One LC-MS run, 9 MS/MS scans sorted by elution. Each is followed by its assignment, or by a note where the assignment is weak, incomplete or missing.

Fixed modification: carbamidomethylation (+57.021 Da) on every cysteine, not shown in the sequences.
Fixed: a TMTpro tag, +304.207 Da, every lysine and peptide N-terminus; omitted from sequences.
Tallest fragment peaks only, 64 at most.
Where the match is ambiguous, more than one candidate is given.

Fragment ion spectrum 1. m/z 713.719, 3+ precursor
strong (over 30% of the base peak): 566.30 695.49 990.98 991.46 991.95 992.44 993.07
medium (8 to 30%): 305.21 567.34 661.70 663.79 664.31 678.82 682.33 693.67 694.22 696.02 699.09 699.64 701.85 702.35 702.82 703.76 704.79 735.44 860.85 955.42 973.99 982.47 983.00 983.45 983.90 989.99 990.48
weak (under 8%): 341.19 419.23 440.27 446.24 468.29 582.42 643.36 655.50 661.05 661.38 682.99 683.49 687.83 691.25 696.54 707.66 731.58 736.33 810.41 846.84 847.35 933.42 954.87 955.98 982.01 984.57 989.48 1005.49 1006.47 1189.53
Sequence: NTTNPGNSVHLPRPSSR with an M+1 precursor (likely, 80%); none of these (long shot, 20%)
Peak identities:
y4+ 446.24
y6+ 699.64
y13++ 702.35
y16++ 860.85
b1+ 419.23
b4+ 735.44
b9+ 1189.53
b10++ 664.31
b16++ 983.00
y6-NH3+ 682.33
b16-NH3++ or b16-H2O++ 973.99
b4+ isotope 736.33

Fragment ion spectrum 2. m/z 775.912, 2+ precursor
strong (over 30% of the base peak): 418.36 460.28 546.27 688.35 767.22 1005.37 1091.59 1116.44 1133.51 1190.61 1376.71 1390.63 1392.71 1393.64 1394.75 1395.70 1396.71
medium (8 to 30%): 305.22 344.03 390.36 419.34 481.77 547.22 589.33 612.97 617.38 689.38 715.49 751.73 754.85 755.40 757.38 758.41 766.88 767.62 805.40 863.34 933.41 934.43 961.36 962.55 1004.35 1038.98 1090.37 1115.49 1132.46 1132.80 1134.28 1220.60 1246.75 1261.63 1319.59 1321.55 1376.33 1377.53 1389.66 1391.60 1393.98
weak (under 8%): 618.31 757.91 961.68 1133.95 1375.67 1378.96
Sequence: LQ(+0.98)AASGEEVADR (likely, 65%); LQAASGEEVADR with an M+1 precursor (long shot, 25%)
Source protein: Putative transcriptional regulator, TetR family (KY5_6647c, A0A291QJP8)
Location: 167-178
Protein's organism: Streptomyces formicae
Peak identities (first sequence):
y4+ 460.28
y5+ 589.33
y9+ 933.41
y10+ 1004.35
y11+ 1133.51
b1+ 418.36
b7+ 962.55
b8+ 1091.59
b9+ 1190.61
b10+ 1261.63
b11+ 1376.71
y7-H2O+ 757.38
y11-H2O+ 1115.49
b5-H2O+ 758.41
a1+ 390.36
parent-H2O++ 767.22
b11+ isotope 1377.53

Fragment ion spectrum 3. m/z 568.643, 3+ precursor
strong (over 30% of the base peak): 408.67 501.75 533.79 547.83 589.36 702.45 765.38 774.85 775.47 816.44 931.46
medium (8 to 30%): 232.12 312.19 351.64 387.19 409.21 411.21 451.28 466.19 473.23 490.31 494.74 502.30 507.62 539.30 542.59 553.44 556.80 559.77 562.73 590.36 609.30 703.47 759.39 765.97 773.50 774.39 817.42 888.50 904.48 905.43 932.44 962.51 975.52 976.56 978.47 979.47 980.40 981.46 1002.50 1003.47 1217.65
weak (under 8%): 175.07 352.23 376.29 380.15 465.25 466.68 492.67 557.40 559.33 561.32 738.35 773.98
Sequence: AGGVLAN(+0.98)GGYQVHR (near certain, 98%)
Molecular formula: C68[13C]7H119N21[15N]2O22
Source protein: Putative oxidoreductase (KY5_7111, A0A291QK86)
Location: 16-29
Protein's organism: Streptomyces formicae
Order not shown by the fragments: L5-A6, G9-Y10
Peak identities:
y1+ 175.07
y2+ 312.19
y3+ 411.21
y4+ 539.30
y6+ 759.39
y6++ 380.15
y7+ 816.44
y7++ 408.67
y8+ 931.46
y8++ 466.19
b1+ 376.29
b3+ 490.31
b4+ 589.36
b6+ 773.50
b7+ 888.50
b8++ 473.23
b13++ 765.38
a4+ 561.32
y9++ or b9++ 501.75
b5+ or y5+ 702.45
y9+ or b9+ 1002.50
parent-H2O+++ 562.73
b4+ isotope 590.36
y7+ isotope 817.42
y8+ isotope 932.44

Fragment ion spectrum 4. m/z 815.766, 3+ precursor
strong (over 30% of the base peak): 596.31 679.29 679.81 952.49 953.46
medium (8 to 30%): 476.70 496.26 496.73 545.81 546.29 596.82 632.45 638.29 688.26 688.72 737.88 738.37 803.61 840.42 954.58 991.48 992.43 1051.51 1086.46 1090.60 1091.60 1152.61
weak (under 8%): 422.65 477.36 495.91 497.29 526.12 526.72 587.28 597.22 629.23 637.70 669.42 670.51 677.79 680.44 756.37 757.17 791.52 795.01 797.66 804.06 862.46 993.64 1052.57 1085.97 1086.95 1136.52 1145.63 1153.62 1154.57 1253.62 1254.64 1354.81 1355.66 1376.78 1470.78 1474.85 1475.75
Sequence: VVETEEVTTTVPVSHEEVR with an M+1 precursor (near certain, 99%)
Molecular formula: C99[13C]7H175N25[15N]2O38
Source protein: PRC-barrel domain-containing protein (KY5_6535, A0A291QJC0)
Location: 203-221
Protein's organism: Streptomyces formicae
Order not shown by the fragments: V1-E3, T4-E5, P12-V13, H15-E17, V18-R19
Peak identities:
y5+ 669.42
y6+ 756.37
y8+ 952.49
y8++ 476.70
y9+ 1051.51
y10+ 1152.61
y11+ 1253.62
y12+ 1354.81
y12++ 677.79
b3+ 632.45
b5+ 862.46
b6+ 991.48
b6++ 496.26
b7+ 1090.60
b7++ 545.81
b8++ 596.31
b17++ 1086.46
b11-H2O+ 1474.85
b11-H2O++ 737.88
y8+ isotope 953.46
b6+ isotope 992.43
y9+ isotope 1052.57
y10+ isotope 1153.62
y11+ isotope 1254.64
b11-H2O+ isotope 1475.75

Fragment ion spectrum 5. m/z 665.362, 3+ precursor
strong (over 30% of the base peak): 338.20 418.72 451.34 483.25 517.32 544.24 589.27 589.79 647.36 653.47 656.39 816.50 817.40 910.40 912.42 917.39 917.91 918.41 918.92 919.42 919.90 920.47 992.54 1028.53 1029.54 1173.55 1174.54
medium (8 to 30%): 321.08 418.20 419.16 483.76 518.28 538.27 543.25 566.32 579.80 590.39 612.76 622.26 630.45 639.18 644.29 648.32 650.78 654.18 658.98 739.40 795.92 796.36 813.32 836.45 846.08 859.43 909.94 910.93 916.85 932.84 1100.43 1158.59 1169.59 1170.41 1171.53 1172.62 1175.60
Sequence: VRFEEPDQATLVER with an M+1 precursor (likely, 75%); none of these (long shot, 25%)
Peak identities:
y7+ 816.50
y9+ 1028.53
b4+ 836.45
b4++ 418.72
b5++ 483.25
b7++ 589.79
b8++ 653.47
b10++ 739.40
b11++ 796.36
b13++ 910.40
y11++ or b8-H2O++ 644.29
y7+ isotope 817.40

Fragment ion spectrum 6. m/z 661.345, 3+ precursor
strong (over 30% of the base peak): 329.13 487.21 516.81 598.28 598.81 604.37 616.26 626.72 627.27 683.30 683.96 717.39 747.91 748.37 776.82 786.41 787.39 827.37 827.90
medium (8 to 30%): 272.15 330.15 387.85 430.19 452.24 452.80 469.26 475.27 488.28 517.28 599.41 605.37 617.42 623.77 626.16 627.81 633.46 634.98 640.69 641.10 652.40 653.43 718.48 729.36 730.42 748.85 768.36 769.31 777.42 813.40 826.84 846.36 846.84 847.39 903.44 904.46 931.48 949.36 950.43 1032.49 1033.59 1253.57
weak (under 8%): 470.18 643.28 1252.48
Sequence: DAILGEEYGIEGTGPR with an M+1 precursor (near certain, 99%)
Molecular formula: C80[13C]7H138N20[15N]2O30
Order not shown by the fragments: D1-L4, P15-R16
Peak identities:
y2+ 272.15
y3+ 329.13
y4+ 430.19
y5+ 487.21
y6+ 616.26
y7+ 729.36
y8+ 786.41
y9+ 949.36
y9++ 475.27
b4+ 717.39
b5++ 387.85
b6+ 903.44
b7+ 1032.49
b8++ 598.28
b9+ 1252.48
b9++ 627.27
b10++ 683.30
b11++ 748.37
b12++ 776.82
b13++ 827.37
y12-H2O++ 623.77
b14-H2O++ 846.36
b3+ or y11++ 604.37
y5+ isotope 488.28
b4+ isotope 718.48
y7+ isotope 730.42
b6+ isotope 904.46

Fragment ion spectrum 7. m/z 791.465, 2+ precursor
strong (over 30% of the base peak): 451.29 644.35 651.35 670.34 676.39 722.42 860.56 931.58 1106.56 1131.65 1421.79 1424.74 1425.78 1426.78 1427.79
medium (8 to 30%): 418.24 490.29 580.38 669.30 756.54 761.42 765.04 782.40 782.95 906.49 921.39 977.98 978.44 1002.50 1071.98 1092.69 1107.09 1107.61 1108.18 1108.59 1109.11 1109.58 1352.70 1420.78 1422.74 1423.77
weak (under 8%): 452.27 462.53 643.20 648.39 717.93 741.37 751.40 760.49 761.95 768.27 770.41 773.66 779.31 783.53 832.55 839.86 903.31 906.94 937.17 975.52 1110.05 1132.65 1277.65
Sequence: GQWLAAAEK (near certain, 99%)
Molecular formula: C60[13C]14H118N14[15N]4O19
Source protein: Glutathione hydrolase proenzyme (KY5_6696, A0A291QJS0)
Location: 561-569
Protein's organism: Streptomyces formicae
Peptide ends: one end was not made by the enzyme
Order not shown by the fragments: G1-Q2, L4-A5
Peak identities:
y1+ 451.29
y2+ 580.38
y3+ 651.35
y4+ 722.42
y6+ 906.49
y7+ 1092.69
b2+ 490.29
b3+ 676.39
b5+ 860.56
b6+ 931.58
b7+ 1002.50
b8+ 1131.65
a3+ 648.39
a5+ 832.55
parent-H2O++ 782.40
y1+ isotope 452.27
b8+ isotope 1132.65

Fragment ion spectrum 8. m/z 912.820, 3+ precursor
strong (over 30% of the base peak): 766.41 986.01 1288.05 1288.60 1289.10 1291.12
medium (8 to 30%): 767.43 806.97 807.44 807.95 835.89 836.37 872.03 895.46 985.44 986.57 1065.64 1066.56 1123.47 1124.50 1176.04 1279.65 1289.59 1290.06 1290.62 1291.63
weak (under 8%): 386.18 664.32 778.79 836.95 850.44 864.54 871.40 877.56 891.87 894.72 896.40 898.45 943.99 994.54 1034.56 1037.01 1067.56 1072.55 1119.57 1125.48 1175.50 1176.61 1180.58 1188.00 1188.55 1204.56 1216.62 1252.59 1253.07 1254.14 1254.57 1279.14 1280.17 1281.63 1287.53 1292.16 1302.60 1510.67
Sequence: GACAWGTDKDAVEPGLLGPGR with an M+1 precursor (near certain, 99%)
Molecular formula: C107[13C]14H193N29[15N]4O36S
Source protein: Peptidase S45, penicillin amidase (KY5_0653c, A0A291Q1Q8)
Location: 488-508
Protein's organism: Streptomyces formicae
Order not shown by the fragments: G1-A4, G6-T7, P14-L17, G18-P19, G20-R21
Peak identities:
y4+ 386.18
y8+ 766.41
y9+ 895.46
y10+ 994.54
y11+ 1065.64
y12+ 1180.58
y13++ 807.44
y14++ 864.54
b4+ 664.32
b5+ 850.44
b8+ 1123.47
b10++ 836.37
b11++ 871.40
b13++ 985.44
b17++ 1176.04
b19++ 1252.59
y9-H2O+ 877.56
y8+ isotope 767.43
y9+ isotope 896.40

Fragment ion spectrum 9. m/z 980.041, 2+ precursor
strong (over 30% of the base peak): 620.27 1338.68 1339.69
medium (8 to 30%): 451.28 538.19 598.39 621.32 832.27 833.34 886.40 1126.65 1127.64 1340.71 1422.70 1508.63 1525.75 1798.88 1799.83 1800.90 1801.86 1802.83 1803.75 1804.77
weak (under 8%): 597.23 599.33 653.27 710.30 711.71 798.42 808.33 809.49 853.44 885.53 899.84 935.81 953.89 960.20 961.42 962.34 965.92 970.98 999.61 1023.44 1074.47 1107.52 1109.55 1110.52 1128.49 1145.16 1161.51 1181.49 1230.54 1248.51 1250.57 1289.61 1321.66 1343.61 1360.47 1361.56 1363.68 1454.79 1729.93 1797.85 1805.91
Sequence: EADPDQ(+0.98)LSSLFK (very likely, 90%)
Molecular formula: C75[13C]14H141N15[15N]4O29
Order not shown by the fragments: P4-D5
Peak identities:
y1+ 451.28
y2+ 598.39
y4+ 798.42
y5+ 885.53
y7+ 1127.64
y9+ 1339.69
y10+ 1454.79
y11+ 1525.75
b3+ 620.27
b5+ 832.27
b6+ 961.42
b7+ 1074.47
b8+ 1161.51
b9+ 1248.51
b10+ 1361.56
b11+ 1508.63
y7-H2O+ 1109.55
y9-H2O+ 1321.66
b9-H2O+ 1230.54
b10-H2O+ 1343.61
parent-H2O++ 970.98
y2+ isotope 599.33
b3+ isotope 621.32
b5+ isotope 833.34
y7+ isotope 1128.49
y9+ isotope 1340.71

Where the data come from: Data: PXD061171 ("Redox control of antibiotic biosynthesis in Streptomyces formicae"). Taxonomy: Streptomyces formicae. Sample details: material: whole-cell biomass; medium: SFM agar; time: 5 days growth. Proteolytic enzyme: trypsin. Fragment spectra were generated by CID and measured on Orbitrap Eclipse. Expect fragment mass errors of up to 0.5 m/z.